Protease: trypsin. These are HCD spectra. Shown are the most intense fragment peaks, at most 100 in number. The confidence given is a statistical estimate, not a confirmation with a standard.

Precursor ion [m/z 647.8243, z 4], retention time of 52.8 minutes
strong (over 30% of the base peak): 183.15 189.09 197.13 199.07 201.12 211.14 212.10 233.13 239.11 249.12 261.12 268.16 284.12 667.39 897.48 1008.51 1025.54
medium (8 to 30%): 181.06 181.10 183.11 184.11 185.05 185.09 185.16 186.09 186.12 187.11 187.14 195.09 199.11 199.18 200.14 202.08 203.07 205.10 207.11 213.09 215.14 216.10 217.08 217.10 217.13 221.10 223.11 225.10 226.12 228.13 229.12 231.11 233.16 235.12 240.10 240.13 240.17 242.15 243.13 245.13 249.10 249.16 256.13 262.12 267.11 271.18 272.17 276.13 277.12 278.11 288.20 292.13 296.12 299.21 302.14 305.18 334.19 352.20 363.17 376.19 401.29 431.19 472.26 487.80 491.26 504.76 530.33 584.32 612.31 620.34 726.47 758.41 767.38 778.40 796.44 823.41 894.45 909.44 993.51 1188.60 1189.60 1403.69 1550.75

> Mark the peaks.
y2: 288.20
y3: 401.29
y4: 530.33
y5: 667.39
y5++: 334.19
y6: 796.44
y7: 897.48
y8: 1025.54
y9: 1188.60
y11: 1403.69
y12: 1550.75
b2: 217.08
y2-NH3: 271.18
y8-NH3: 1008.51
y8-NH3++: 504.76
y12-NH3++: 767.38
y13-H2O++: 823.41
b2-H2O: 199.07
b3-H2O: 296.12
a2: 189.09
LTH internal: 352.20
FNT internal: 363.17
PIFN internal: 472.26
PYLTH internal: 612.31
y9 iso1: 1189.60

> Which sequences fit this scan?
ESPYLTHPIFNTYQTEHELLR
Conf.: near certain, 99%
Next best: none

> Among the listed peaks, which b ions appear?
b2.

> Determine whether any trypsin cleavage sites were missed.
Zero.